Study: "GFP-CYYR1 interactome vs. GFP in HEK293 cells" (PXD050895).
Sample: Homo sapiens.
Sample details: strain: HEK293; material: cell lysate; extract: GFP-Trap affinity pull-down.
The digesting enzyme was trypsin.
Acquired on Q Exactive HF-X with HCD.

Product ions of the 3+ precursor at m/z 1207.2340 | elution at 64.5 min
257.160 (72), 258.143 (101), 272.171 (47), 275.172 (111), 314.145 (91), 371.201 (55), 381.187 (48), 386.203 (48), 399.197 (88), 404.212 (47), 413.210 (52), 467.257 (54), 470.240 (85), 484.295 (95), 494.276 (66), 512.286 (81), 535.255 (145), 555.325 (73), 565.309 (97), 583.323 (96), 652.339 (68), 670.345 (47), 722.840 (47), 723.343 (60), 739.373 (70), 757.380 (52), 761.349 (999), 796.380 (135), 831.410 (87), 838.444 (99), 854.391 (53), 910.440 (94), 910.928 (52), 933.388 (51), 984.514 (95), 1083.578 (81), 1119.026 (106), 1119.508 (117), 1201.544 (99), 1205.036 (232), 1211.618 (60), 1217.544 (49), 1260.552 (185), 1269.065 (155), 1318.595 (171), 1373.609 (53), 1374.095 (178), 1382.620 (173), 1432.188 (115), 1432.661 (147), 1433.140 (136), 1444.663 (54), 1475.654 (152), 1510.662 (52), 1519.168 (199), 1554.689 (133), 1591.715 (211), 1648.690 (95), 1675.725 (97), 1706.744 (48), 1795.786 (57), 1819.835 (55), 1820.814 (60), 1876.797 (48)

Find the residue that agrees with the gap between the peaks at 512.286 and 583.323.
A residue mass of 71.037, that of alanine (A), matches the observed gap of 71.037.

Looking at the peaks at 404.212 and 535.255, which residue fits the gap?
A residue mass of 131.040, that of methionine (M), matches the observed gap of 131.043.

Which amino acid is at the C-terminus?
Lysine (K)

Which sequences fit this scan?
#1 IGVGGGAASSVQVQGDNTSDLDFGAVQRGDPEMEQK	confident

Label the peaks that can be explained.
y2-H2O 257.16
y2-NH3 258.14
y2 275.17
y3-H2O 386.20
y3 404.21
int. QVQG 413.21
b7-H2O 494.28
b7 512.29
y4 535.26
a8 555.33
b8-H2O 565.31
b8 583.32
b9-H2O 652.34
b9 670.35
y13++ 722.84
y13++ 13C 723.34
b10-H2O 739.37
b10 757.38
y6 761.35
y14++ 796.38
b11-H2O 838.44
y16++ 910.44
y8 933.39
b12 984.51
b13 1083.58
y20++ 1119.03
p-NH3+++ 1201.54
y22++ 1205.04
b14 1211.62
y10 1217.54
y23-NH3++ 1260.55
y23++ 1269.07
y24++ 1318.60
y25-H2O++ 1373.61
y25-NH3++ 1374.10
y25++ 1382.62
y26++ 1432.19
y13 1444.66
y27++ 1475.65
y28-NH3++ 1510.66
y28++ 1519.17
y29++ 1554.69
y16 1819.84

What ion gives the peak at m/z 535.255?
The peak at m/z 535.255 is y4: the last 4 residues (MEQK), charge 1+.

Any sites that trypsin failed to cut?
missed=1; after R28.

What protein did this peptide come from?
Phosphoribosylformylglycinamidine synthase (PFAS, O15067), residues 459 to 494.